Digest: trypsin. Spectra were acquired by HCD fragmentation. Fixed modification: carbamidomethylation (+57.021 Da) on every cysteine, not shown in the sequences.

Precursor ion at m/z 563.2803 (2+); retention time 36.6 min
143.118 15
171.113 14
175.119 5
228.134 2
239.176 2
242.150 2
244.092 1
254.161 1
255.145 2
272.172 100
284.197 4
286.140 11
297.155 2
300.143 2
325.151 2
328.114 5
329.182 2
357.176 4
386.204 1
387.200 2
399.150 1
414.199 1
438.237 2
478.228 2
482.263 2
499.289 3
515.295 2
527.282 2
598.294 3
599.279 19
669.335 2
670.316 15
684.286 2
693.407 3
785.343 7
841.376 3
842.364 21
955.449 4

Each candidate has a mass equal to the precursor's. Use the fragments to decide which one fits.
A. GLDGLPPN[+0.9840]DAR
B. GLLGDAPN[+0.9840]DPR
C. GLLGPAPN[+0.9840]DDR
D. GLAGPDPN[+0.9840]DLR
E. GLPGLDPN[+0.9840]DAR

B, which is GLLGDAPN[+0.9840]DPR. The number of matched b and y ions is 6 for A, 13 for B, 7 for C, 6 for D and 4 for E.

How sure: firm
Explained peaks: 175.12 -> y1+; 272.17 -> y2+; 387.20 -> y3+; 599.28 -> y5+; 300.14 -> y5++; 670.32 -> y6+; 785.34 -> y7+; 842.36 -> y8+; 955.45 -> y9+; 478.23 -> y9++; 171.11 -> b2+; 284.20 -> b3+; 527.28 -> b6+; 254.16 -> y2-H2O+; 255.15 -> y2-NH3+; 438.24 -> b5-H2O+; 143.12 -> a2+; 499.29 -> a6+; 244.09 -> int(GDA); 286.14 -> int(LGD); 328.11 -> int(PN[+0.9840]D); 357.18 -> int(LGDA); 399.15 -> int(DAPN[+0.9840])